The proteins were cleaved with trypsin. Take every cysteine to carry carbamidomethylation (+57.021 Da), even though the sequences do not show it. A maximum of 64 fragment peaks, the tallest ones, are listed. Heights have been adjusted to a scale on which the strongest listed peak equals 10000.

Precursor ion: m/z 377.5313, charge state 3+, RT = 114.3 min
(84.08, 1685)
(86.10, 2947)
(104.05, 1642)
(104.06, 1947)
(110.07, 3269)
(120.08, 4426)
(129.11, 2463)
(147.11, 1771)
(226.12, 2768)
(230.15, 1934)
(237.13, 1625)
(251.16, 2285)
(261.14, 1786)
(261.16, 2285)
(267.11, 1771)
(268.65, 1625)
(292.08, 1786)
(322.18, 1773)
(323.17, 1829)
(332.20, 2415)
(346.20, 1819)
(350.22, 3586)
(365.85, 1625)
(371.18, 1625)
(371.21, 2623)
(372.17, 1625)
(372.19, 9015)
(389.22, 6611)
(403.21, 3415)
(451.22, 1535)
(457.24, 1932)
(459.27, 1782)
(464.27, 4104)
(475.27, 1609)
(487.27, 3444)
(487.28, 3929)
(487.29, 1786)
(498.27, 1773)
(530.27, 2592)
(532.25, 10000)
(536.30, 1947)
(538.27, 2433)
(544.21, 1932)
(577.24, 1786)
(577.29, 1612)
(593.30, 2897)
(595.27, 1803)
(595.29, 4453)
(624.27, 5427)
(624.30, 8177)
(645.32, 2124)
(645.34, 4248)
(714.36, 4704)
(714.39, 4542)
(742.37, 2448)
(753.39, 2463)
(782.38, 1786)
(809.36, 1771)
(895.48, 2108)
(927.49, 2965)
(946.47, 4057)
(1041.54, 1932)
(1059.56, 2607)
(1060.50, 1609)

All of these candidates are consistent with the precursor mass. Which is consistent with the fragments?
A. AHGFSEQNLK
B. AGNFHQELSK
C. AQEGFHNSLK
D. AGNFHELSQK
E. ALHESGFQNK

E, that is, ALHESGFQNK. Count the b and y ions that match: 3 for A, 4 for B, 3 for C, 4 for D and 16 for E.

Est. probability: 0.90
Fragment ions: 84.08 Imm-K-17; 86.10 Imm-L/I; 110.07 Imm-H; 120.08 Imm-F; 147.11 y1; 226.12 b4(2+); 261.16 y2; 268.65 y4(2+); 322.18 b3; 371.21 y3-18; 372.19 y3-17; 389.22 y3; 451.22 b4; 530.27 y9(2+); 536.30 y4; 538.27 b5; 577.29 b6-18; 593.30 y5; 595.29 b6; 714.36 a7; 742.37 b7; 809.36 y7; 946.47 y8; 1041.54 y9-18; 1059.56 y9